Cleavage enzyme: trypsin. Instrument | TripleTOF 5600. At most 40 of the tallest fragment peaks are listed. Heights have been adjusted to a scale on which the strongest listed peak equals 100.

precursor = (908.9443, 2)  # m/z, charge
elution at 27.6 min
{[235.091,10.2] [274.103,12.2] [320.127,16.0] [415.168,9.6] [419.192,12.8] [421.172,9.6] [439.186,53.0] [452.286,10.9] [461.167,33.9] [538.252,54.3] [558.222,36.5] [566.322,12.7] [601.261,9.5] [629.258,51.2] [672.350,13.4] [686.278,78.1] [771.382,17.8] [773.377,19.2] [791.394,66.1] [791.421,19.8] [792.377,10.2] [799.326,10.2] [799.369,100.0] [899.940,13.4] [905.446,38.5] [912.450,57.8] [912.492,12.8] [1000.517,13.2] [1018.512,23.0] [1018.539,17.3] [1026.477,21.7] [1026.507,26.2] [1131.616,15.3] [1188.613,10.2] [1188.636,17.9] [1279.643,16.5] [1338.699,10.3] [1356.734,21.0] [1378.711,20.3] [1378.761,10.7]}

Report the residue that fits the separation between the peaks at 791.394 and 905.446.
The interval measures 114.052 and matches asparagine (N), residue mass 114.043.

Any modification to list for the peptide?
Yes, the peptide carries cyclisation to pyroglutamate on the N-terminus.

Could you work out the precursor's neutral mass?
1815.874 Da, calculated as (m/z − 1.00728) × 2.

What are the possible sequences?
{"(-17.03)-QSFDPAGILNPGVVFGDT": "99%"}

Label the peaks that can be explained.
235.091 y2; 439.186 y4; 538.252 y5; 791.394 y8; 905.446 y9; 1018.512 y10; 1131.616 y11; 1188.636 y12; 1356.734 y14; 461.167 b4; 558.222 b5; 629.258 b6; 686.278 b7; 799.369 b8; 912.450 b9; 1026.477 b10; 1279.643 b13; 1378.711 b14; 274.103 y3-H2O; 421.172 y4-H2O; 773.377 y8-H2O; 1000.517 y10-H2O; 1338.699 y14-H2O; 601.261 a6; 899.940 parent-H2O++; 320.127 int(FGD); 419.192 int(VFGD); 452.286 int(PAGIL)

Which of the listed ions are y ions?
y2, y4, y5, y8, y9, y10, y11, y12 and y14.

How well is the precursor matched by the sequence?
We calculate m/z 908.9412, so the error is +3.4 ppm.